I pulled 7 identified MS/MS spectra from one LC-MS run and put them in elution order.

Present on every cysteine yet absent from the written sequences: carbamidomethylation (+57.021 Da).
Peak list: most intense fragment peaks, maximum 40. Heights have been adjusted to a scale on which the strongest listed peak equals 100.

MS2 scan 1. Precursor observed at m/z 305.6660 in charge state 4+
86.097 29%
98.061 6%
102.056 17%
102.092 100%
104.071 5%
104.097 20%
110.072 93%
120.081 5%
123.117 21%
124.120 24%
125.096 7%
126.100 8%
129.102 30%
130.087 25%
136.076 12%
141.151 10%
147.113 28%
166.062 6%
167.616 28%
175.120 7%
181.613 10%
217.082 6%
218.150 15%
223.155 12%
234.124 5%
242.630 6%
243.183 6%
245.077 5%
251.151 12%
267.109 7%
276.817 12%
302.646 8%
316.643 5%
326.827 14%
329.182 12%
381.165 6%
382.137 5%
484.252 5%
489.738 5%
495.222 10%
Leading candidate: KLHDELHEAK
Chance of being right: 90%
Runners-up: n/a
Calculated mass: 1218.6357 Da | Cleavages seen: 4 of 9 | Observed mass: 1218.635 Da
Peak identities: 86.097 immonium L/I; 102.056 immonium E; 110.072 immonium H; 129.102 y1-H2O; 130.087 y1-NH3; 147.113 y1; 181.613 b3-NH3 2+; 218.150 y2; 242.630 y4 2+; 326.827 y8 3+; 329.182 y3-H2O; 382.137 int. HDE; 484.252 y4; 489.738 y8 2+; 495.222 int. LHDE

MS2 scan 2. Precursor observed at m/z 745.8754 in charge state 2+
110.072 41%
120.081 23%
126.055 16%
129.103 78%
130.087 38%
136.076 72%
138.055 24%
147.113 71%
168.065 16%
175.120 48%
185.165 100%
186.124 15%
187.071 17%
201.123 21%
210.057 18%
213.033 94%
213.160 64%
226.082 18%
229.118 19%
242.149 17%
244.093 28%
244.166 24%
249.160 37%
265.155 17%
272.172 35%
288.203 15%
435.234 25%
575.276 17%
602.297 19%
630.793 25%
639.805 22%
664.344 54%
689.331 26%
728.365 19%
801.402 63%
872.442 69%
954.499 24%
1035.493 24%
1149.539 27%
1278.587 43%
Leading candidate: IVENYAHTQYPR
Chance of being right: 99%
Runners-up: n/a
Calculated mass: 1489.7314 Da | Cleavages seen: 10 of 11 | Observed mass: 1489.736 Da
Peak identities: 110.072 immonium H; 136.076 immonium Y; 175.120 y1; 185.165 a2; 201.123 int. VE-CO; 213.160 b2; 226.082 int. EN-H2O; 229.118 int. VE; 244.093 int. EN; 272.172 y2; 435.234 y3; 575.276 y9 2+; 630.793 y10-H2O 2+; 639.805 y10 2+; 664.344 y5; 689.331 y11 2+; 801.402 y6; 872.442 y7; 1035.493 y8; 1149.539 y9; 1278.587 y10

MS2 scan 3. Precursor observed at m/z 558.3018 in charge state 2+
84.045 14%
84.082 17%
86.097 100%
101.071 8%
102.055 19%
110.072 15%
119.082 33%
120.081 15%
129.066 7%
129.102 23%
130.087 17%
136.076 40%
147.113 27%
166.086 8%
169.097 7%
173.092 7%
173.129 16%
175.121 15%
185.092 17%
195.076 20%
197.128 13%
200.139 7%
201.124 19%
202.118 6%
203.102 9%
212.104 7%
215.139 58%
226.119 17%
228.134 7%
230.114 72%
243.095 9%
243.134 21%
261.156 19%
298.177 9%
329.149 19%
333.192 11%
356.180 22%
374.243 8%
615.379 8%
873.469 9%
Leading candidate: LEEEAGLINK
Chance of being right: 99%
Runners-up: n/a
Calculated mass: 1114.5870 Da | Cleavages seen: 5 of 9 | Observed mass: 1114.589 Da
Peak identities: 84.045 immonium E-H2O; 84.082 immonium K-NH3; 86.097 immonium L/I; 102.055 immonium E; 129.102 y1-H2O; 130.087 y1-NH3; 147.113 y1; 215.139 a2; 243.134 b2; 261.156 y2; 374.243 y3; 615.379 y6; 873.469 y8

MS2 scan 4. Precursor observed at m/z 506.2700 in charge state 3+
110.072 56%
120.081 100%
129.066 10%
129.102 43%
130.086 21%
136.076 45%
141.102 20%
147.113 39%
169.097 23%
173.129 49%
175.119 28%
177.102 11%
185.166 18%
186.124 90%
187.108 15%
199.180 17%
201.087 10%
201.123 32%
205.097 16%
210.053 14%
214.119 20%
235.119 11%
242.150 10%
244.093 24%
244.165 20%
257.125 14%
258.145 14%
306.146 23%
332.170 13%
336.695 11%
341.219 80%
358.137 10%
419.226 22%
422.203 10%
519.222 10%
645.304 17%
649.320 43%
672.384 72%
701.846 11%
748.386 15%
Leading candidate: NVFGANEIPPHPPK
Chance of being right: 90%
Runners-up: n/a
Calculated mass: 1515.7834 Da | Cleavages seen: 5 of 13 | Observed mass: 1515.788 Da
Peak identities: 110.072 immonium H; 120.081 immonium F; 129.066 int. GA; 129.102 y1-H2O; 130.086 y1-NH3; 147.113 y1; 177.102 int. FG-CO; 186.124 a2; 205.097 int. FG; 214.119 b2; 235.119 int. PH; 244.093 int. NE; 244.165 y2; 332.170 int. PPH; 336.695 y6 2+; 341.219 y3; 672.384 y6

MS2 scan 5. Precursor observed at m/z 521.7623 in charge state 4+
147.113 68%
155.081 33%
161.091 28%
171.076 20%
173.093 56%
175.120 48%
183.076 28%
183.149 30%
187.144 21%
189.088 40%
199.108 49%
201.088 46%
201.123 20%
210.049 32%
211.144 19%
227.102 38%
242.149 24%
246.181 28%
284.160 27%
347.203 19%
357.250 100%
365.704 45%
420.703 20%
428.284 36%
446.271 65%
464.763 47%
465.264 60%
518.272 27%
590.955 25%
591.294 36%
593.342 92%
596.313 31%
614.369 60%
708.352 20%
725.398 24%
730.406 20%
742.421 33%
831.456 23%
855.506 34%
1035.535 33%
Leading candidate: EALPEESHGVTGFHFVTAR
Chance of being right: 99%
Runners-up: n/a
Calculated mass: 2083.0123 Da | Cleavages seen: 10 of 18 | Observed mass: 2083.020 Da
Peak identities: 173.093 a2; 175.120 y1; 183.076 b2-H2O; 201.088 b2; 347.203 y3; 365.704 y6 2+; 446.271 y4; 518.272 y9 2+; 590.955 y16 3+; 591.294 y16 3+ M+1; 593.342 y5; 596.313 y11 2+; 708.352 y13 2+; 730.406 y6; 1035.535 y9

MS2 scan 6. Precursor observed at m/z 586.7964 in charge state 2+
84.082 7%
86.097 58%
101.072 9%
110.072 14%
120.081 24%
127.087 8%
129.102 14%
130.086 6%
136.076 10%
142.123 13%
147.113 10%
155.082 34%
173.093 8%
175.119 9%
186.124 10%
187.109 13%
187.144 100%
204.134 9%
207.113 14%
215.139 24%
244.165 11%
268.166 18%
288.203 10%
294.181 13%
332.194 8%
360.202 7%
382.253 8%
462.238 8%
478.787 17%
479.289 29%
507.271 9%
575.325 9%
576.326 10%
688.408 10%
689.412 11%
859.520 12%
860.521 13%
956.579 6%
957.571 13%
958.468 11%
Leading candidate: TITATEFDFK
Chance of being right: 90%
Runners-up: n/a
Calculated mass: 1171.5761 Da | Cleavages seen: 3 of 9 | Observed mass: 1171.578 Da
Peak identities: 84.082 immonium K-NH3; 86.097 immonium L/I; 120.081 immonium F; 129.102 y1-H2O; 130.086 y1-NH3; 147.113 y1; 187.144 a2; 215.139 b2; 294.181 y2; 958.468 y8

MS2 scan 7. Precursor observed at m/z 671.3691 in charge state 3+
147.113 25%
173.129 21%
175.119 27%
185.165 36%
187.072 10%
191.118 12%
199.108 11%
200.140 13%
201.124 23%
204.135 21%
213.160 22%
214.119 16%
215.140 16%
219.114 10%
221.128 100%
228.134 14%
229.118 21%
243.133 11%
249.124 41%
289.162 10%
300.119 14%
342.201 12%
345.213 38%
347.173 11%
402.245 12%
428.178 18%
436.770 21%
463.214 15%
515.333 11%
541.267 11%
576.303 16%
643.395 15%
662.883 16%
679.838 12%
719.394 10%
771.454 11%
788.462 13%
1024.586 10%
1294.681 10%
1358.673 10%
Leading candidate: TFVNIEGVQHVVILGSDGK
Chance of being right: 90%
Runners-up: n/a
Calculated mass: 2011.0738 Da | Cleavages seen: 8 of 18 | Observed mass: 2011.085 Da
Peak identities: 147.113 y1; 204.135 y2; 221.128 a2; 249.124 b2; 463.214 y5; 576.303 y6; 719.394 y14 2+; 788.462 y8; 1024.586 y10

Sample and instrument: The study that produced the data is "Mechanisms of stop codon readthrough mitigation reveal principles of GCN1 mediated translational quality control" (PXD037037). The study's record names Caenorhabditis elegans and Homo sapiens. The study examines how metazoan cells clear proteins made by stop codon readthrough into the 3′UTR, involving the BAG6 chaperone complex and the ribosome collision sensor GCN1. Proteomics covers affinity pull-downs (GFP-Trap interactome and mRNA pull-down of a YFP reporter) from C. elegans and samples from human HEK293 cells. The peptides result from digestion with trypsin. MS2 spectra: HCD, acquired on Q Exactive HF.